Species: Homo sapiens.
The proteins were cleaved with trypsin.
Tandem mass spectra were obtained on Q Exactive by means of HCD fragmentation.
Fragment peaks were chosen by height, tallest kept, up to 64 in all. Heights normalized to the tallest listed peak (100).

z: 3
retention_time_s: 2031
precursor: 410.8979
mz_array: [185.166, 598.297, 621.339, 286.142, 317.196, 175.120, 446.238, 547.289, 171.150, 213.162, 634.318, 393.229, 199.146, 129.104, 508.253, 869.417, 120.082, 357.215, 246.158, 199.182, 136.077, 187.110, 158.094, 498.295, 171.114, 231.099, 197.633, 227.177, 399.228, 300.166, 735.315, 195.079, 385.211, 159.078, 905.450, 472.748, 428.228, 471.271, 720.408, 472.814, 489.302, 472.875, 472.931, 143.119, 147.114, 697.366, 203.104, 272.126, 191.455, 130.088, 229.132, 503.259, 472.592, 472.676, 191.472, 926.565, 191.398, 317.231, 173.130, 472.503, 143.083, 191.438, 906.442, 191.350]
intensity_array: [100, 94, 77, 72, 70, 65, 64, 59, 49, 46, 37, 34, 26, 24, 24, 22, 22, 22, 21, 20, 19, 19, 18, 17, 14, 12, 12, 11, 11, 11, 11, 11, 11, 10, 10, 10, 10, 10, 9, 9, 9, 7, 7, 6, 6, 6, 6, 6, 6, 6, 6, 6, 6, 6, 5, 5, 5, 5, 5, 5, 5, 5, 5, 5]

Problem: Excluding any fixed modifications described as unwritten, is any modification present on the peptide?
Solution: Negative.

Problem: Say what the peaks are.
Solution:
y1 175.120
y2 246.158
y3 317.196
y4 446.238
y5 547.289
y6 634.318
y9 905.450
b2 213.162
b5 498.295
y1-NH3 158.094
y2-NH3 229.132
y3-NH3 300.166
y4-H2O 428.228
a2 185.166
int(AA) 143.083
int(LG-CO) 143.119
int(LG) 171.114
int(VS) 187.110
int(LL-CO) 199.182
int(TE-CO) 203.104
int(LL) 227.177
int(TE) 231.099
int(GDV) 272.126
int(LGD) 286.142
int(LGDV) 385.211
int(LLGD) 399.228

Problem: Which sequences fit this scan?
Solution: VLLGDVSTEAAR (confidence 0.99)

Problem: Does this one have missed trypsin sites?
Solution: Missed sites: 0.

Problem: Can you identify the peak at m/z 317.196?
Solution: m/z 317.196 is y3: the last 3 residues (AAR), charge 1+.

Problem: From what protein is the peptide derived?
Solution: Structure-specific endonuclease subunit SLX4 (SLX4, Q8IY92), residues 738 to 749.